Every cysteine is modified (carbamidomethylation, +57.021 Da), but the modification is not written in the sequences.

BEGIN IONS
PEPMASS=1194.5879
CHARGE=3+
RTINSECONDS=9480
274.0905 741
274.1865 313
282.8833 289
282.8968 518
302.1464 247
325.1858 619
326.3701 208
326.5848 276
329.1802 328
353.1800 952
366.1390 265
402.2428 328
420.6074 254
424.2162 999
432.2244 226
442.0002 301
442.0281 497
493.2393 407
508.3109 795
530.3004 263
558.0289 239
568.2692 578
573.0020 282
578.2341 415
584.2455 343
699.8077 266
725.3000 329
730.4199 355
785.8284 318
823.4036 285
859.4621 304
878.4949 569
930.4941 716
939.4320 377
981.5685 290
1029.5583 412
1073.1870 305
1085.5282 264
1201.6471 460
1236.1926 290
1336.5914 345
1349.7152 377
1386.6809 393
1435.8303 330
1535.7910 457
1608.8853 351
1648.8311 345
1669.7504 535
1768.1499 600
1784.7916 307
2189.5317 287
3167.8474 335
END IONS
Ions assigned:
274.1865 → y2
325.1858 → a3
329.1802 → internal SLQ
353.1800 → b3
402.2428 → y3
424.2162 → b4
530.3004 → y4
584.2455 → b5
730.4199 → y6
859.4621 → y7
930.4941 → y8
1029.5583 → y9
1201.6471 → y11
1648.8311 → y14
Best match: (-17.03)-QQIACIGGPPNACVDQLQNWFTAVAESLQQVR
Est. probability: 90%
Modified residues: cyclisation to pyroglutamate on the N-terminus; Chemical formula: C155H241N45O49S2; Calculated mass: 3580.7191 Da; Precursor error: +6.3 ppm; Matched intensity: 32%; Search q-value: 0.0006; Source protein: Signal transducer and activator of transcription (STAT1, A0A671XHP9); Position in protein: 241-272; Protein's organism: Sparus aurata; Precursor neutral mass: 3580.742 Da; Order taken from the database: Q1-I3, I6-Q18, N19-F21, T22-A23, S27-L28, V31-R32

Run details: The sample was taken from Sparus aurata. Sample conditions: material: skin mucus; treatment: hypoxia. Proteolysis: trypsin. The instrument in this experiment was Q Exactive.